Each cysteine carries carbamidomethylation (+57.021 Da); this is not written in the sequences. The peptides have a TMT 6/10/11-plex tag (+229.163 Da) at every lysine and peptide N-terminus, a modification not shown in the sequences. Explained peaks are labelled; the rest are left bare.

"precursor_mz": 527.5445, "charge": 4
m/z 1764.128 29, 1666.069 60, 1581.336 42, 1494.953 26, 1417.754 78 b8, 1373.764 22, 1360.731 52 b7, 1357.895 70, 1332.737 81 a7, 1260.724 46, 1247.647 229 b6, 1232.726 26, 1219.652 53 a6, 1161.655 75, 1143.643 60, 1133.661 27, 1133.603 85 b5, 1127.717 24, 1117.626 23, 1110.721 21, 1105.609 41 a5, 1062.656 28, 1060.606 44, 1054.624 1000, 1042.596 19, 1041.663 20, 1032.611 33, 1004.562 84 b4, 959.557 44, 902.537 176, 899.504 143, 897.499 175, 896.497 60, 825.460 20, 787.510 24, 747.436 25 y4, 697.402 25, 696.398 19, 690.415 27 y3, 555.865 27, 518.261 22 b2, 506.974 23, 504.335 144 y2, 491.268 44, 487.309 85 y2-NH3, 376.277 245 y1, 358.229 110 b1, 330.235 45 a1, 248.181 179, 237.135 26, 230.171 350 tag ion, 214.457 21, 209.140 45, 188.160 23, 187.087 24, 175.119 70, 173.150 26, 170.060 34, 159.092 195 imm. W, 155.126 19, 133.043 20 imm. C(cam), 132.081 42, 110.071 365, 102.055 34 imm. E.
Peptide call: QCEKENLGWQK [99%]
Modifications: only the fixed ones | Molecular formula: C84[13C]12H154N21[15N]3O26S | Monoisotopic mass: 2106.1500 Da | Error: -0.5 ppm | Matched intensity: 37% | Bonds covered: 9 of 10 | Protein: Desmoplakin (DSP, P15924) | Position in protein: 1147-1157 | Taxon: Homo sapiens | Measured neutral mass: 2106.149 Da | Order not shown by the fragments: E3-K4

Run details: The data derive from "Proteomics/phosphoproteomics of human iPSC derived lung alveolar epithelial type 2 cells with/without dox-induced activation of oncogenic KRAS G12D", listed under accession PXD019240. In terms of species, the sample is from Homo sapiens. Experimental condition: strain: iPSC line with NKX2-1 GFP and SFTPC tdTomato reporters; material: iPSC-derived alveolar epithelial type 2 cells; genotype: doxycycline-inducible KRAS G12D in AAVS1; extract: whole proteome; tmt mix: doxycycline vs vehicle. Proteolysis was carried out with trypsin. Instrument of acquisition: Q Exactive HF-X. Charge deconvolution was applied to those fragments whose charge was readable.